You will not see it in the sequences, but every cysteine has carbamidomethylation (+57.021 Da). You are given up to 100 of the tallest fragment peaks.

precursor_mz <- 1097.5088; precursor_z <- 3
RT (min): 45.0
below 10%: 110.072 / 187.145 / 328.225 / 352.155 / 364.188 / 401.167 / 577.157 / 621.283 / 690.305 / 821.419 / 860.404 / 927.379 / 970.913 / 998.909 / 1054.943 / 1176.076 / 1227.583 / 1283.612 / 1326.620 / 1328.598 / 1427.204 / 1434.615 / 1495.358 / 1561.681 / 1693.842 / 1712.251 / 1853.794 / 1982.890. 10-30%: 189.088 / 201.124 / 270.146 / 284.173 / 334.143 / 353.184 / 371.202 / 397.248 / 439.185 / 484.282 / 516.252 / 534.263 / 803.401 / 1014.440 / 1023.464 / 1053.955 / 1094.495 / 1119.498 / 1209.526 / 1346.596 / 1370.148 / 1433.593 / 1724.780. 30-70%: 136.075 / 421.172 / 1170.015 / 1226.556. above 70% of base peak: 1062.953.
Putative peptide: STYSLSSILTLPSSEYQSHDAYTCEVSHK (confidence 99%)
Chemical formula: C142H216N36O52S | Monoisotopic mass: 3289.5085 Da | Precursor mass error: -1.2 ppm | Intensity explained: 77% | Bond coverage: 21 of 28 | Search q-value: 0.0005 | Residues whose order the peaks leave open: S1-T2, S7-I8, E15-Y16, T23-V26, H28-K29
Fragment assignments: 110.07 = immonium H | 136.08 = immonium Y | 189.09 = b2 | 201.12 = internal SL | 284.17 = y2 | 328.23 = internal ILT | 334.14 = b3-H2O | 352.16 = b3 | 364.19 = internal YSL | 371.20 = y3 | 401.17 = internal PSSE | 421.17 = b4-H2O | 439.19 = b4 | 534.26 = b5-H2O | 621.28 = b6-H2O | 821.42 = b8-H2O | 860.40 = y7 | 927.38 = y15++ | 970.91 = y16++ | 1014.44 = y17++ | 1023.46 = y8 | 1053.96 = y18-H2O++ | 1062.95 = y18++ | 1094.50 = y9 | 1119.50 = y19++ | 1170.02 = y20++ | 1209.53 = y10 | 1226.56 = y21++ | 1326.62 = y23++ | 1328.60 = y11-H2O | 1346.60 = y11 | 1370.15 = y24++ | 1433.59 = y12 | 1561.68 = y13 | 1853.79 = y15

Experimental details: Proteins were proteolysed with trypsin. Measured on LTQ Orbitrap Elite.